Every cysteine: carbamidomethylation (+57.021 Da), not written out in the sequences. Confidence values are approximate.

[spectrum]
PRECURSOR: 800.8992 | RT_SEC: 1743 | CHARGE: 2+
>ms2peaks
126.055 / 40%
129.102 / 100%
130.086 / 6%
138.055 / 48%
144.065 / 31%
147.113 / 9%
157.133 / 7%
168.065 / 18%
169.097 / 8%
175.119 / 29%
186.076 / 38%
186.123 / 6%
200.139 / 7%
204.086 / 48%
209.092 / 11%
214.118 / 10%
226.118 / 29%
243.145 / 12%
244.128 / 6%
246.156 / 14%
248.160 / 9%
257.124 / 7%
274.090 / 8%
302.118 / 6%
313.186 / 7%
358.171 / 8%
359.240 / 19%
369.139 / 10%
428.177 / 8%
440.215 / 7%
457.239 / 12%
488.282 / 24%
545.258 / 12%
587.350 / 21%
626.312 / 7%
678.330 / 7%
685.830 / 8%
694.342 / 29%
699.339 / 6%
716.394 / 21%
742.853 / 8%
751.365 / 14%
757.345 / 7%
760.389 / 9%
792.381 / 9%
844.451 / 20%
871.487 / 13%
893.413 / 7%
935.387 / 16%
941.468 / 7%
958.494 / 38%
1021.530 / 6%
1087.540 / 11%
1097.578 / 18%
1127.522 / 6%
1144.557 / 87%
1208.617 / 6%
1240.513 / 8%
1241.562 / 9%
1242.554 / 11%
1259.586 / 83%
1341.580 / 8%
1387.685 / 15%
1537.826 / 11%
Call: VNKDGENQEVEIAR
Estimated confidence: 99%
Not ruled out: n/a
Modifications: none
Theoretical neutral mass: 1599.7853 Da
Precursor error: -0.9 ppm
Matched intensity: 48%
Backbone bonds with an ion: 13 of 13
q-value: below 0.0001
Observed mass: 1599.784 Da
Order not shown by the fragments: none
Assigned peaks: y1 175.12, y2 246.16, y3 359.24, y4 488.28, y5 587.35, y6 716.39, y7 844.45, y8 958.49, y9 1087.54, y10 1144.56, y11 1259.59, y12 1387.69, y12++ 694.34, y13++ 751.37, b2 214.12, b4 457.24, b7 757.35, b11 1242.55, b12++ 678.33, y8-NH3 941.47, y10-NH3 1127.52, y12-NH3++ 685.83, y13-NH3++ 742.85, b4-NH3 440.22, a2 186.12, precursor-NH3++ 792.38, int(NK) 243.15, int(KD) 244.13, int(NKD) 358.17

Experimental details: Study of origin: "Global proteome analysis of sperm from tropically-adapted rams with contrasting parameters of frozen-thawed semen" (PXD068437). The analysed material came from Ovis aries. Label-free shotgun proteomics of sperm from tropically adapted hair rams classified as high or low semen freezability based on the loss of post-thaw motility. Each ram contributed two pooled sperm samples, from odd- and even-numbered collection days, each run in technical duplicate. The aim was to find proteins linked to sperm cryotolerance. Peptides were produced with trypsin as the protease. The spectra were recorded on Q Exactive Plus.